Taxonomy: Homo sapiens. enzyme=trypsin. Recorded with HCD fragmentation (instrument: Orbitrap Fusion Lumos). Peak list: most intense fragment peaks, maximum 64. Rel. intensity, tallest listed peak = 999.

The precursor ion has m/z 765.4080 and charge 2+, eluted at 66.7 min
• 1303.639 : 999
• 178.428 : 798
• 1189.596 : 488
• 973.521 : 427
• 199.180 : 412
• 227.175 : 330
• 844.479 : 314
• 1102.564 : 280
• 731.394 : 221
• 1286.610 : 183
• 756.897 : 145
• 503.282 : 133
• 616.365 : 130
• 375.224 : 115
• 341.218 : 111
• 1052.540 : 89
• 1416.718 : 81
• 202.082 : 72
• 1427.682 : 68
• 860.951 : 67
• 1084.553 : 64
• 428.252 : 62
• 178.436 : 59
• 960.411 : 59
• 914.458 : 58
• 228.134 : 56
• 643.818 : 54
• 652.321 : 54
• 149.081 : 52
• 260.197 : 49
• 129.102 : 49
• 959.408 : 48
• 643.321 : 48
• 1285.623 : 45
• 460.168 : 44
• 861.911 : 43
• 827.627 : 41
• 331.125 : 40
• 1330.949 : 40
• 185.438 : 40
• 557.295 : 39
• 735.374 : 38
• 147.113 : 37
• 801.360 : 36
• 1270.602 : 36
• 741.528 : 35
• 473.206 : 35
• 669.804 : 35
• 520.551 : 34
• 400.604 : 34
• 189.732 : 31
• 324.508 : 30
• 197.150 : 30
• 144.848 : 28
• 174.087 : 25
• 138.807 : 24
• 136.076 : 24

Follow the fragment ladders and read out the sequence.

The precursor appears at m/z 765.4080 with charge 2+; its neutral mass is 1528.801 Da.

Series: y; read from: C-terminus; start: water plus a proton (19.018):
y1 147.113: +128.095 = K
y2 260.197: +113.084 = L/I
y3 375.224: +115.027 = D
y4 503.282: +128.058 = Q
y5 616.365: +113.083 = L/I
y6 731.394: +115.029 = D
y7 844.479: +113.085 = L/I
y8 973.521: +129.042 = E
y9 1102.564: +129.043 = E
y10 1189.596: +87.032 = S
y11 1303.639: +114.043 = N
y12 1416.718: +113.079 = L/I
Last y ion to MH+: 113.09 = L/I

With a proton (1.007) as the starting point, the b ladder from the N-terminus reads:
b2 227.175: +226.168 = a mass that would fit L/I + L/I
b3 341.218: +114.043 = N
b4 428.252: +87.034 = S
b5 557.295: +129.043 = E

Answer: the peptide is ILNSEELDIQDLK, with calculated mass 1528.798 Da. These steps cannot tell L from I.

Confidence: 99%
Fragment annotation:
  147.113 y1
  260.197 y2
  375.224 y3
  503.282 y4
  616.365 y5
  731.394 y6
  844.479 y7
  973.521 y8
  1102.564 y9
  1189.596 y10
  1303.639 y11
  652.321 y11^2
  1416.718 y12
  227.175 b2
  341.218 b3
  428.252 b4
  557.295 b5
  129.102 y1-18
  1084.553 y9-18
  1285.623 y11-18
  1286.610 y11-17
  643.321 y11-18^2
  199.180 a2
  756.897 precursor-17^2
  174.087 NS-28 internal
  202.082 NS internal
  228.134 LN internal
  331.125 NSE internal
  460.168 NSEE internal
  643.818 y11-18^2 iso1